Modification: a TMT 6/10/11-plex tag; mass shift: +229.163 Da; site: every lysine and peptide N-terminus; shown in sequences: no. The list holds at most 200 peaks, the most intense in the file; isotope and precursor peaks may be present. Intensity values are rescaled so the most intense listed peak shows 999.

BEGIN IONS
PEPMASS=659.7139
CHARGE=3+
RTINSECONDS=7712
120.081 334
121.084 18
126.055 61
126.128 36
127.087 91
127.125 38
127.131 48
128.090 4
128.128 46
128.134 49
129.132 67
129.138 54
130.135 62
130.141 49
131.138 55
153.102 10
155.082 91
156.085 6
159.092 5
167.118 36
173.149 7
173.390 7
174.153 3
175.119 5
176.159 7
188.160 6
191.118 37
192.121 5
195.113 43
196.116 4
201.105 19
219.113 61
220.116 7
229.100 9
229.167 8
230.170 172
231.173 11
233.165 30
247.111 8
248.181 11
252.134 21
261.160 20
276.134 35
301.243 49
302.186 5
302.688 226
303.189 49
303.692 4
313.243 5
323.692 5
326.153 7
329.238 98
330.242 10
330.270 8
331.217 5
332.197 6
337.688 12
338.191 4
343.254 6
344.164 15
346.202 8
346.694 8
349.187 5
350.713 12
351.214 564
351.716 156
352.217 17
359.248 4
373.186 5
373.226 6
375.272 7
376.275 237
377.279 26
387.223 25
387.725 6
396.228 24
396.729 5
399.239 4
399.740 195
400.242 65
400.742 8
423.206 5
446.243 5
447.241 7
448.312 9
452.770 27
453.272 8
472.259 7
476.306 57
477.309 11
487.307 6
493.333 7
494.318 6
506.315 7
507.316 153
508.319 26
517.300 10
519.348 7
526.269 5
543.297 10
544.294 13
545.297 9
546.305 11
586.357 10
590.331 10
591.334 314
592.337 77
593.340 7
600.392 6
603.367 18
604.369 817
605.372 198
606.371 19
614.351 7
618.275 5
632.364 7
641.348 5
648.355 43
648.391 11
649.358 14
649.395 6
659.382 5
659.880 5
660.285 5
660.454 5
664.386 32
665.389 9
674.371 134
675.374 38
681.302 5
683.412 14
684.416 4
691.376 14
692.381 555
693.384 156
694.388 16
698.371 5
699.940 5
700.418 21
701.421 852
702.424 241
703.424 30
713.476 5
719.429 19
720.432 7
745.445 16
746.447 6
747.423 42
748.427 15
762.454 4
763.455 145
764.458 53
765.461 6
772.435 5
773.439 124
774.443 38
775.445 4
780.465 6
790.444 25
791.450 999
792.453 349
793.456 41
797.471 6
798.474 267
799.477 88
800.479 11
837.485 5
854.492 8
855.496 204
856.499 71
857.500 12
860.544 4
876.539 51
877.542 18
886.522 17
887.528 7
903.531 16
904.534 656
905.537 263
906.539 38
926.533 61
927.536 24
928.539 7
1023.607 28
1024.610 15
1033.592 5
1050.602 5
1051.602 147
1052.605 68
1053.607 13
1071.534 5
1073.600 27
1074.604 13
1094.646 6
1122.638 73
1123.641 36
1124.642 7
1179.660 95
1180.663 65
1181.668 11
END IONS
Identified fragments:
b5 791.450
y4 701.421
y3 604.369
b6 904.534
y4²⁺ 351.214
b4 692.381
b5+i 792.453
Imm-F 120.081
b3 591.334
y5 798.474
b6+i 905.537
y4+i 702.424
y1 376.275
y3²⁺ 302.688
y6 855.496
y3+i 605.372
y5²⁺ 399.740
intact tag 230.170
y4²⁺+i 351.716
b4+i 693.384
y2 507.316
b7 1051.602
a5 763.455
b4-H2O 674.371
b5-H2O 773.439
b1 329.238
b9 1179.660
internal GP-CO 127.087
internal GP 155.082
y5+i 799.477
b3+i 592.337
b8 1122.638
y6+i 856.499
b7+i 1052.605
reporter ion 129.132
b9+i 1180.663
y5²⁺+i 400.242
reporter ion 130.135
y7 926.533
internal FA 219.113
b2 476.306
reporter ion 131.138
reporter ion 129.138
a5+i 764.458
a6 876.539
y3²⁺+i 303.189
reporter ion 130.141
a1 301.243
reporter ion 128.134
reporter ion 127.131
reporter ion 128.128
internal PP 195.113
b5+2i 793.456
b5-H2O+i 774.443
b6+2i 906.539
reporter ion 127.125
b4-H2O+i 675.374
internal FA-CO 191.118
internal PP-CO 167.118
reporter ion 126.128
b8+i 1123.641
internal FAG 276.134
a4 664.386
y4+2i 703.424
internal IF-CO 233.165
a7 1023.607
y8 1073.600
y1+i 377.279
y2+i 508.319
y7+i 927.536
internal GPP 252.134
internal IF 261.160
internal PM-CO 201.105
y3+2i 606.371
a6+i 877.542
Imm-F+i 121.084
b6-H2O 886.522
y4²⁺+2i 352.217
b4+2i 694.388
a7+i 1024.610
y4-H2O 683.412
b7+2i 1053.607
y8+i 1074.604
y6+2i 857.500
y5+2i 800.479
b9+2i 1181.668
intact tag+i 231.173
b2+i 477.309
y3-H2O 586.357
b1+i 330.242
a2 448.312
internal PM 229.100
a4+i 665.389
y5²⁺+2i 400.742
b3+2i 593.340
b6-H2O+i 887.528
b8+2i 1124.642
internal FA+i 220.116
internal PPM 326.153
y7+2i 928.539
a5+2i 765.461
internal IFA 332.197
internal GP+i 156.085
a8 1094.646
internal PPPM 423.206
b7-H2O 1033.592
internal GPPP 349.187
internal FAGP 373.186
internal FA-CO+i 192.121
internal PP+i 196.116
y3²⁺+2i 303.692
y4-H2O+i 684.416
b5-H2O+2i 775.445
y1-NH3 359.248
internal GP-CO+i 128.090
Leading candidate: VFDTVIFAGPPPMK (prob. 99%)
Mods: only the fixed ones
Molecular formula: C89[13C]8H151N17[15N]2O22S
Theoretical neutral mass: 1976.1211 Da
Precursor mass error: -0.6 ppm
Intensity explained: 93%
Bonds covered: 13 of 13
Protein match: nicotinamidase (Naam, Q9VDU7)
Residues: 179-192
Taxon: Drosophila melanogaster
Order not fixed by the main ion series: none

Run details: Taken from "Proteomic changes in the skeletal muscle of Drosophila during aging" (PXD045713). Sample: Drosophila melanogaster. Recorded for this sample: run type: fraction series; strain: w1118; material: thorax (skeletal muscle), male; mixed conditions: age 1 week and 8 weeks; fraction: 12. For digestion, trypsin was used. Fragmentation: HCD; instrument: Orbitrap Fusion.